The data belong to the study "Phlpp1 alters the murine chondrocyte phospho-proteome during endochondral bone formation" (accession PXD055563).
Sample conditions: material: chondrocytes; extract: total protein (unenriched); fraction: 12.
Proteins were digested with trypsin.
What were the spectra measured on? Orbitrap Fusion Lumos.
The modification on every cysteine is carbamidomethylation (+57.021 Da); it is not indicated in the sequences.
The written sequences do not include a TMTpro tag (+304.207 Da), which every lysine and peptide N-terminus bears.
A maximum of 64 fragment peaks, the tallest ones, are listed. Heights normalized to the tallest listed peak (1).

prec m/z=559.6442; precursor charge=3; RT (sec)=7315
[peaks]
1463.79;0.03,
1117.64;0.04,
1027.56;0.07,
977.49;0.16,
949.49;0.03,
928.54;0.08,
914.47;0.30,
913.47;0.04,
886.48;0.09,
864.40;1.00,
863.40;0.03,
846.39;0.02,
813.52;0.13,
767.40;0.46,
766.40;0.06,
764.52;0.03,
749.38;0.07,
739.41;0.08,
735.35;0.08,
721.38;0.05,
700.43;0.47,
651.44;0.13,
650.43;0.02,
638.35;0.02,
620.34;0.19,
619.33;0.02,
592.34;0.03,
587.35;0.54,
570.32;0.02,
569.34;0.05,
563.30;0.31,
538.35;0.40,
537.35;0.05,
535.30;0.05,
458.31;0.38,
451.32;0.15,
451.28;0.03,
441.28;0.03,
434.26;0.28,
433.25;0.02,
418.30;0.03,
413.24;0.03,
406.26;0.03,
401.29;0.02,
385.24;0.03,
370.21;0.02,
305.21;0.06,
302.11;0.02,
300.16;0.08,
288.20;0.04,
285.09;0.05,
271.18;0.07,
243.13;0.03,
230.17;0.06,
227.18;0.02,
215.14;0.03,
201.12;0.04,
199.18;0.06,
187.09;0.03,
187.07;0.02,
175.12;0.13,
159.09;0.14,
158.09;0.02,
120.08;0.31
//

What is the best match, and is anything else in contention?
1) EEWDIIEGLIR | 0.99

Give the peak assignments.
158.09: y1-NH3, 159.09: W immonium, 175.12: y1, 187.07: internal EG, 199.18: internal II-CO, 215.14: internal IE-CO, 227.18: internal II, 243.13: internal IE, 271.18: y2-NH3, 288.20: y2, 300.16: internal IEG, 302.11: internal WD, 305.21: tag ion, 401.29: y3, 406.26: a1, 413.24: internal IIEG, 434.26: b1, 441.28: y4-NH3, 458.31: y4, 535.30: a2, 563.30: b2, 569.34: y5-H2O, 570.32: y5-NH3, 587.35: y5, 700.43: y6, 721.38: a3, 749.38: b3, 813.52: y7, 846.39: b4-H2O, 864.40: b4, 928.54: y8, 949.49: a5, 977.49: b5
Likely co-fragmented peptide: EWFFLISK (3+), giving 451.32: y1, 538.35: y2, 620.34: b2, 651.44: y3, 764.52: y4, 767.40: b3, 914.47: b4, 1027.56: b5